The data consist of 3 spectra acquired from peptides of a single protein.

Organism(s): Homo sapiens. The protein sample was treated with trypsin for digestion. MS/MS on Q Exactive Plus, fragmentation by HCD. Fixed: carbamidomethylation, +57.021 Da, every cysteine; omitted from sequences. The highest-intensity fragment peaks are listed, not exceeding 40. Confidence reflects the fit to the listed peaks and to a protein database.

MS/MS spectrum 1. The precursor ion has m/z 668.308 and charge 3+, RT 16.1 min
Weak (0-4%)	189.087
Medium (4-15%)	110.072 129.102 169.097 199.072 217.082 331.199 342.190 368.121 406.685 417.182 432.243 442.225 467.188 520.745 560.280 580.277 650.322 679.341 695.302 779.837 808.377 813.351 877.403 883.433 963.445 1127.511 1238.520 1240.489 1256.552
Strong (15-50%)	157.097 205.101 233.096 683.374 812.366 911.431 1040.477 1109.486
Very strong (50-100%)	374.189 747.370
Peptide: TMIVHDDVESEPAM[Oxidation]TPSK
Estimated confidence: firm, 99%
Annotated peaks: 110.07 = imm H; 129.10 = y1-H2O; 157.10 = y3-H2O++; 169.10 = int(PA); 189.09 = int(ES-CO); 199.07 = int(ES-H2O); 205.10 = a2; 217.08 = int(ES); 233.10 = b2; 331.20 = y3; 342.19 = y7-CH4SO++; 368.12 = int(HDD); 374.19 = y7++; 406.69 = b7++; 417.18 = int(PAM[Oxidation]T); 432.24 = y4; 467.19 = int(VHDD); 520.75 = b9++; 650.32 = y6; 683.37 = y7-CH4SO; 747.37 = y7; 779.84 = y14++; 812.37 = b7; 877.40 = y16-NH3++; 883.43 = a8; 911.43 = b8; 963.45 = y9; 1040.48 = b9; 1109.49 = b10-H2O; 1127.51 = b10; 1238.52 = b11-H2O; 1256.55 = b11

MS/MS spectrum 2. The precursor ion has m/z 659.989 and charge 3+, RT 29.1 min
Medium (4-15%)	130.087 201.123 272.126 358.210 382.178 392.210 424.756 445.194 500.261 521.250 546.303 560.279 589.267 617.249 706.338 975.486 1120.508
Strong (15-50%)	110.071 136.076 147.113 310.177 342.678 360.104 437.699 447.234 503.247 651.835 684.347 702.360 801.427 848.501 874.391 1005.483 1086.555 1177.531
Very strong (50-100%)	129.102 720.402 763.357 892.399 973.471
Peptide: KQGWTTVGDLEGCVHYK
Estimated confidence: firm, 99%
Annotated peaks: 110.07 = imm H; 129.10 = y1-H2O; 130.09 = y1-NH3; 136.08 = imm Y; 147.11 = y1; 201.12 = int(TV); 272.13 = int(VGD); 310.18 = y2; 342.68 = b6-H2O++; 382.18 = y6++; 392.21 = b7-H2O++; 437.70 = y7-H2O++; 447.23 = y3; 500.26 = b4; 503.25 = y8++; 546.30 = y4; 589.27 = y10++; 684.35 = b6-H2O; 702.36 = b6; 706.34 = y5; 763.36 = y6; 801.43 = b7; 874.39 = y7-H2O; 892.40 = y7; 973.47 = b9; 1005.48 = y8; 1086.56 = b10; 1120.51 = y9; 1177.53 = y10

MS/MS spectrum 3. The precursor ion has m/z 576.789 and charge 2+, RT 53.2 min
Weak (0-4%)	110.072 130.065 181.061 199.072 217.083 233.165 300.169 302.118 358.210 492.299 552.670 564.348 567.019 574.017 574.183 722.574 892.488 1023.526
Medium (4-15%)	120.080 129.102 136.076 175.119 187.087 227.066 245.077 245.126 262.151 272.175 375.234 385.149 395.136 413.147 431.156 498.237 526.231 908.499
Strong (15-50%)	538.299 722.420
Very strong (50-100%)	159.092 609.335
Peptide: EDWIAYISR
Estimated confidence: firm, 99%
Annotated peaks: 136.08 = imm Y; 159.09 = imm W; 175.12 = y1; 217.08 = a2; 227.07 = b2-H2O; 245.08 = b2; 245.13 = y2-NH3; 262.15 = y2; 272.18 = int(WI-CO); 300.17 = int(WI); 358.21 = y3-NH3; 375.23 = y3; 413.15 = b3-H2O; 431.16 = b3; 526.23 = b4-H2O; 538.30 = y4; 609.34 = y5; 722.42 = y6; 908.50 = y7; 1023.53 = y8

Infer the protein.
Mitogen-activated protein kinase kinase kinase kinase 4 (MAP4K4, O95819).

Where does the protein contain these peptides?
EDWIAYISR (127-135), TMIVHDDVESEPAMTPSK (814-831), KQGWTTVGDLEGCVHYK (1011-1027).

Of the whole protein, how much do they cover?
A total of 44 of 1239 residues (4%).